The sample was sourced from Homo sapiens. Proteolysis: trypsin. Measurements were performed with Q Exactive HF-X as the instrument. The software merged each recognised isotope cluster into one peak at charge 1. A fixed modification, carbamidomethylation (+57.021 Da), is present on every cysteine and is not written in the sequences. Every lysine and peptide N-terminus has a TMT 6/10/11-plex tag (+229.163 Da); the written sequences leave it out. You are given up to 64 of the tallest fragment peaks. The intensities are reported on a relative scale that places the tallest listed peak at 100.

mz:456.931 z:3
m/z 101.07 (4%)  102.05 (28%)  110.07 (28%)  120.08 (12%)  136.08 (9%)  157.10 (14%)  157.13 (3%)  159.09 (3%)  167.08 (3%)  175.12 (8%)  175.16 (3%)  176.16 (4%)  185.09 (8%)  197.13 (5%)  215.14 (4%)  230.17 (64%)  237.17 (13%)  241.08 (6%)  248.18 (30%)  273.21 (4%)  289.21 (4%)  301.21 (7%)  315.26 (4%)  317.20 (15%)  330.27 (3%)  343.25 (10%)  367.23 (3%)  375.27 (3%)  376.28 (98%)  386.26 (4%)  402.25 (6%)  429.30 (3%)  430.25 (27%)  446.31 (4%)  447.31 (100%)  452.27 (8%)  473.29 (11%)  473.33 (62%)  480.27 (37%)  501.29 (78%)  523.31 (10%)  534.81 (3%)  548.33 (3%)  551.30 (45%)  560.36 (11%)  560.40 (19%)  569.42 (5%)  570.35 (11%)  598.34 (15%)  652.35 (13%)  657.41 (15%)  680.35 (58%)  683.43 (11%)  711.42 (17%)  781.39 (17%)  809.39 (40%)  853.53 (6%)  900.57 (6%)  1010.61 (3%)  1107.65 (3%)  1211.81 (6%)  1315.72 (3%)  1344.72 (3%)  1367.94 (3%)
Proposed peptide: SYAEELAK
Estimated confidence: almost certain, 99%
Close rivals: none found
Explained intensity: 53%; Source protein: Very-long-chain 3-oxoacyl-CoA reductase (HSD17B12, Q53GQ0); Residues: 65-72; Organism: Homo sapiens
Ions assigned: 102.05 imm E | 136.08 imm Y | 230.17 tag ion | 289.21 a1 | 317.20 b1 | 376.28 y1 | 429.30 y2-H2O | 447.31 y2 | 452.27 a2 | 480.27 b2 | 523.31 a3 | 551.30 b3 | 560.40 y3 | 652.35 a4 | 680.35 b4 | 781.39 a5 | 809.39 b5